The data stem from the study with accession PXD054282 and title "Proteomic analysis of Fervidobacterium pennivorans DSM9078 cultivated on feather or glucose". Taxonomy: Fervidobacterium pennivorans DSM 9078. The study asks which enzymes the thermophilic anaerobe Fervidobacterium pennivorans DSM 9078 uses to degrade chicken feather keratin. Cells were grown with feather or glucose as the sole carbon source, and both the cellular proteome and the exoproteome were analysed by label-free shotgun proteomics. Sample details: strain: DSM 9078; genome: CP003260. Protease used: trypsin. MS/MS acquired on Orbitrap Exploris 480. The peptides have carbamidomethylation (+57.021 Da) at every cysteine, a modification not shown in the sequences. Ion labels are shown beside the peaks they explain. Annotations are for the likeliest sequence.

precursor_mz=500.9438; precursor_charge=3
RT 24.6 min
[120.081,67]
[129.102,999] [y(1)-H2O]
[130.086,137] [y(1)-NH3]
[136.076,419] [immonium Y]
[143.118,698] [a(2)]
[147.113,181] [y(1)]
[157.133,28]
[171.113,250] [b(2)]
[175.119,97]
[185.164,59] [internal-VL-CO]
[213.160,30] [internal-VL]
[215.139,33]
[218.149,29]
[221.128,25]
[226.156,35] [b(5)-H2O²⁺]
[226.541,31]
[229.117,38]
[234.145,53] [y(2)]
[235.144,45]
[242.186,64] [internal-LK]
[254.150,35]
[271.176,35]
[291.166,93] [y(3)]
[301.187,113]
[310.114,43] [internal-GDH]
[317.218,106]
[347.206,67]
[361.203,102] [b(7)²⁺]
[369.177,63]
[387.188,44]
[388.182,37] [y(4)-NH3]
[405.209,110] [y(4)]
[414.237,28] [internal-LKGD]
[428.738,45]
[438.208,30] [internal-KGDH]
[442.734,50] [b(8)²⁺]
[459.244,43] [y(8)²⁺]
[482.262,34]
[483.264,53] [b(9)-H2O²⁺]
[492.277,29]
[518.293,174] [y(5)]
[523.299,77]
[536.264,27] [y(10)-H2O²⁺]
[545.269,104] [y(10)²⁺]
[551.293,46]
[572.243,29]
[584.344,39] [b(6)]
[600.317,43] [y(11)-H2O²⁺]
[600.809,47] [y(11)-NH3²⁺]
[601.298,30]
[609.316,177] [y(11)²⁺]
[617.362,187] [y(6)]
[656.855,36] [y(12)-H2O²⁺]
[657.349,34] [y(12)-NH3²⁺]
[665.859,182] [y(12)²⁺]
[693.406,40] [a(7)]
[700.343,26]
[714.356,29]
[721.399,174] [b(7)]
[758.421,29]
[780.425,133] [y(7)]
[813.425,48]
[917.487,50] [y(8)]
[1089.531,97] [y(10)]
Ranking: {"AVLKGDHYVLNGSK": "99%"}
Chemical formula: C67H109N19O20
Bond coverage: 11 of 13
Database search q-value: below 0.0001
Protein match: Acyl-CoA dehydrogenase (Ferpe_0708, H9UBD8)
Residues: 141-154
Protein's organism: Fervidobacterium pennivorans
Observed mass: 1499.810 Da